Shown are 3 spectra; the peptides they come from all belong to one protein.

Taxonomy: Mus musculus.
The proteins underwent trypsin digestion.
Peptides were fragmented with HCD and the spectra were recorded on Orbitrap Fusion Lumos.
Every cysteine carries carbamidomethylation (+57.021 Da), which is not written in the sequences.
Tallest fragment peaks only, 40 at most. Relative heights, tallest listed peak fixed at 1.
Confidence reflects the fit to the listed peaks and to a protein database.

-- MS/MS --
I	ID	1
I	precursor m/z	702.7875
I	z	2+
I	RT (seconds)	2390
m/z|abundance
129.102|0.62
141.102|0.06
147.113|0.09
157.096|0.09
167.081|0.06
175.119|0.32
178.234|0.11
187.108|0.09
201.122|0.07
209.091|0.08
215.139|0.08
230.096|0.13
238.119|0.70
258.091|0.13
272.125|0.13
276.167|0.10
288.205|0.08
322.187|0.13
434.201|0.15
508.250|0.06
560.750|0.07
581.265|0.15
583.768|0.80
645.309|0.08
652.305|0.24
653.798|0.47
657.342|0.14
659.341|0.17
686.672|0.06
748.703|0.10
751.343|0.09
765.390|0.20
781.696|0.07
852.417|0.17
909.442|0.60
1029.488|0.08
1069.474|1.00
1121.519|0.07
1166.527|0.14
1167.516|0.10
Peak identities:
m/z 175.119: y1
m/z 434.201: y4
m/z 581.265: y5
m/z 652.305: y6
m/z 765.390: y7
m/z 852.417: y8
m/z 909.442: y9
m/z 1069.474: y10
m/z 1166.527: y11
m/z 583.768: y11++
m/z 238.119: b3-H3PO4
m/z 653.798: prec-H3PO4++
m/z 201.122: int(SL)
m/z 230.096: int(PC-CO)
m/z 258.091: int(PC)
Putative peptide: S[+79.9663]APCGSLAFSGDR
Confidence in the match: very strong

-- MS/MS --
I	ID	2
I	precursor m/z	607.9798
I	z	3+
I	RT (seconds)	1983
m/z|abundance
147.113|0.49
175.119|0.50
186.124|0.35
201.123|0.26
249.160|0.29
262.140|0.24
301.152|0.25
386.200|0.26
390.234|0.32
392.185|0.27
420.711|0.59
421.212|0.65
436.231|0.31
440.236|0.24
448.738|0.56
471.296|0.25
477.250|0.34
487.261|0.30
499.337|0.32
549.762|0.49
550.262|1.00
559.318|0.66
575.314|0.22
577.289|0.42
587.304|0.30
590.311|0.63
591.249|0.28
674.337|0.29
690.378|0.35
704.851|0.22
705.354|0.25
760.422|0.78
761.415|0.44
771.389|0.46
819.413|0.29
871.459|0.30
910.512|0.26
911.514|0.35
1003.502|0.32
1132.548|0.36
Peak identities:
m/z 147.113: y1
m/z 262.140: y2
m/z 390.234: y3
m/z 590.311: y5
m/z 760.422: y7
m/z 1003.502: y9
m/z 1132.548: y10
m/z 704.851: y12++
m/z 186.124: b2
m/z 301.152: b3
m/z 577.289: b5
m/z 690.378: b6
m/z 819.413: b7
m/z 871.459: y8-NH3
m/z 436.231: y8-NH3++
m/z 705.354: y12++ 13C
Putative peptide: GKDLYLEDQGLAEKDK
Confidence in the match: very strong

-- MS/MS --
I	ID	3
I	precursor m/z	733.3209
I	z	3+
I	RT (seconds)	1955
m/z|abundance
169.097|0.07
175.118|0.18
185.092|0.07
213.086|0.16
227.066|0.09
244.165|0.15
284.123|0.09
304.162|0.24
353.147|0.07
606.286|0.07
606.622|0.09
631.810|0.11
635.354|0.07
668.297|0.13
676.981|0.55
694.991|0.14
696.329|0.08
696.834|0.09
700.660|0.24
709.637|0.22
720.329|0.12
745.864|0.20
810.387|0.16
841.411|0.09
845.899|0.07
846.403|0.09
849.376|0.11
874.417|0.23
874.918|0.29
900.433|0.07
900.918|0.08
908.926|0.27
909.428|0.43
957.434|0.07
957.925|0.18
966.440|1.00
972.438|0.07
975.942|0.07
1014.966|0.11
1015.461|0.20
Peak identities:
m/z 175.118: y1
m/z 304.162: y2
m/z 720.329: y5
m/z 849.376: y6
m/z 631.810: y9++
m/z 696.329: y10++
m/z 745.864: y11++
m/z 810.387: y12++
m/z 845.899: y13++
m/z 874.417: y14++
m/z 709.637: y17+++
m/z 169.097: b2
m/z 284.123: b3
m/z 908.926: y15-H3PO4++
m/z 966.440: y16-H3PO4++
m/z 1014.966: y17-H3PO4++
m/z 353.147: b4-H3PO4
m/z 700.660: prec-H3PO4+++
m/z 185.092: int(PD-CO)
m/z 213.086: int(PD)
m/z 696.834: y10++ 13C
m/z 846.403: y13++ 13C
m/z 874.918: y14++ 13C
m/z 909.428: y15-H3PO4++ 13C
m/z 1015.461: y17-H3PO4++ 13C
Putative peptide: APDS[+79.9663]GAEVEREKETWEER
Confidence in the match: very strong

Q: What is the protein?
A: Microtubule-associated protein 1A (Map1a, Q9QYR6).